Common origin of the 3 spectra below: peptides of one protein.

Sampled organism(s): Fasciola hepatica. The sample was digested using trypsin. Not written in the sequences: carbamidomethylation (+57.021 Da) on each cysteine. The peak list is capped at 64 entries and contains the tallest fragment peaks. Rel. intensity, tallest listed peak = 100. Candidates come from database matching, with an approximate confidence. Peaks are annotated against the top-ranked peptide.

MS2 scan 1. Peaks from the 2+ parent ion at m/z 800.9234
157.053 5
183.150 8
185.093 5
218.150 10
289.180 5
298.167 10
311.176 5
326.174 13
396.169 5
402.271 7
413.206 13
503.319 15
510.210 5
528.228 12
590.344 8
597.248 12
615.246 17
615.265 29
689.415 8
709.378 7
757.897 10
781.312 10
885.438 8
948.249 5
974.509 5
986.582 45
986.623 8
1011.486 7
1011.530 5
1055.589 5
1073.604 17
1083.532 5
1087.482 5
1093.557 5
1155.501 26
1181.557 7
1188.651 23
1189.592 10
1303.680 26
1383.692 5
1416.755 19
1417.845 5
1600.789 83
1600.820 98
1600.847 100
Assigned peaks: 218.150: y2, 402.271: y4, 503.319: y5, 590.344: y6, 689.415: y7, 986.582: y10, 1073.604: y11, 1188.651: y12, 1303.680: y13, 1416.755: y14, 185.093: b2, 413.206: b4, 528.228: b5, 615.265: b6, 1011.486: b10, 1383.692: b14, 1055.589: y11-H2O, 510.210: b5-H2O, 597.248: b6-H2O, 1181.557: b12-H2O, 1600.847: precursor
First choice: SPLDDSPSIVSTALAK
ID confidence: 99%

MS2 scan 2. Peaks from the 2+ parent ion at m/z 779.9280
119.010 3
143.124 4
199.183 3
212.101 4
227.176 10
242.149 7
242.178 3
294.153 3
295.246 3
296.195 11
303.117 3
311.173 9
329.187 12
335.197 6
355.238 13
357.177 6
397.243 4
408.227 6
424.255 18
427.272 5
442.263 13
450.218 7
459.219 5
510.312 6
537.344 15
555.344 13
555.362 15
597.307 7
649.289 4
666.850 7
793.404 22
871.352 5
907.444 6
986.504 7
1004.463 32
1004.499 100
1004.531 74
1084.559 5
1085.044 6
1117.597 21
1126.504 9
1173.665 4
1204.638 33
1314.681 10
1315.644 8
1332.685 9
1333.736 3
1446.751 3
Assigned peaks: 335.197: y3, 450.218: y4, 793.404: y7, 907.444: y8, 1004.499: y9, 1117.597: y10, 1204.638: y11, 1332.685: y12, 666.850: y12++, 227.176: b2, 355.238: b3, 442.263: b4, 555.344: b5, 986.504: y9-H2O, 1314.681: y12-H2O, 1315.644: y12-NH3, 424.255: b4-H2O, 537.344: b5-H2O, 199.183: a2, 212.101: int(PN), 242.149: int(LQ), 311.173: int(NPV), 408.227: int(PNPV)
First choice: ILQSLPNPVFDSTK
ID confidence: 99%

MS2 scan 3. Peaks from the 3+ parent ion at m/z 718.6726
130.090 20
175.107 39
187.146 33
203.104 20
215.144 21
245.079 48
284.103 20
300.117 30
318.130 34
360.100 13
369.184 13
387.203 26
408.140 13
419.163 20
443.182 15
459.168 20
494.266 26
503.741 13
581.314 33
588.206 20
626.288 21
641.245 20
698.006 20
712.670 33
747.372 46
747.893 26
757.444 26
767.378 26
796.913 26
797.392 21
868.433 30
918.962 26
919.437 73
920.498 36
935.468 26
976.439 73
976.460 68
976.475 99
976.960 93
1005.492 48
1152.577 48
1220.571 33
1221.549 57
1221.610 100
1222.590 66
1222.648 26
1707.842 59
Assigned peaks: 494.266: y4, 581.314: y5, 767.378: y7, 868.433: y8, 1005.492: y9, 747.372: y13++, 796.913: y14++, 1707.842: y15, 918.962: y16++, 976.460: y17++, 203.104: b2, 318.130: b3, 300.117: b3-H2O, 175.107: a2, 712.670: precursor-H2O+++, 976.960: y17++ isotope
First choice: TTDEDVELVFHTADSFTAR
ID confidence: 99%

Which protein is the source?
Uncharacterized protein (D915_004712, A0A4E0S1H3).

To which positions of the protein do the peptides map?
TTDEDVELVFHTADSFTAR (261-279), ILQSLPNPVFDSTK (530-543), SPLDDSPSIVSTALAK (599-614).

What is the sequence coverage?
Of the 1075 residues in the protein, the peptides cover 49, or 5%.